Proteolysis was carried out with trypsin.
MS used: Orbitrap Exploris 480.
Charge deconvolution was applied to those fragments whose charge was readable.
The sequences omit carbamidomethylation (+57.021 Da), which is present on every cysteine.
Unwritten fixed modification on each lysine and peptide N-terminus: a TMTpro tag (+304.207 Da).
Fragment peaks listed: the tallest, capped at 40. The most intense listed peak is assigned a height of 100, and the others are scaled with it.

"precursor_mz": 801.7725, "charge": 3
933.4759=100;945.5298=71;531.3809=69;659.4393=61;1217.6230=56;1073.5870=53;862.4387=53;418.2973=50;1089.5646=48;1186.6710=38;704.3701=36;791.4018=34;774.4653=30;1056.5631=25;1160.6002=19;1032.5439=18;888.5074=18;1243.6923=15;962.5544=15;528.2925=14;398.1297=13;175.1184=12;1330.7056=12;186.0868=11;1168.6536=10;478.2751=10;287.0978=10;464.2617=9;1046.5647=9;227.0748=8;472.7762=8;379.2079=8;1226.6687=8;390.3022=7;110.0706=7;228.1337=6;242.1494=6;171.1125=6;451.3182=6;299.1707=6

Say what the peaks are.
y9+ at 933.4759, b6+ at 945.5298, b2+ at 531.3809, b3+ at 659.4393, y13+ at 1217.6230, b7+ at 1073.5870, y8+ at 862.4387, b1+ at 418.2973, y11+ at 1089.5646, b8+ at 1186.6710, y6+ at 704.3701, y7+ at 791.4018, b4+ at 774.4653, b7-NH3+ at 1056.5631, y12+ at 1160.6002, y10+ at 1032.5439, b5+ at 888.5074, b9+ at 1243.6923, y1+ at 175.1184, y14+ at 1330.7056, int(GQ) at 186.0868, b8-H2O+ at 1168.6536, y4+ at 478.2751, int(DNG) at 287.0978, y3+ at 379.2079, b9-NH3+ at 1226.6687, a1+ at 390.3022, int(AGV) at 228.1337, int(LQ) at 242.1494, int(LG) at 171.1125, int(GQL) at 299.1707

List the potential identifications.
LLQDNGQLGAGVAASPEVFGR (0.99)

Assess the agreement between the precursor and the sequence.
The theoretical m/z is 801.7699, which gives an error of +3.2 ppm.

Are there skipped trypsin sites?
Missed cleavages: none.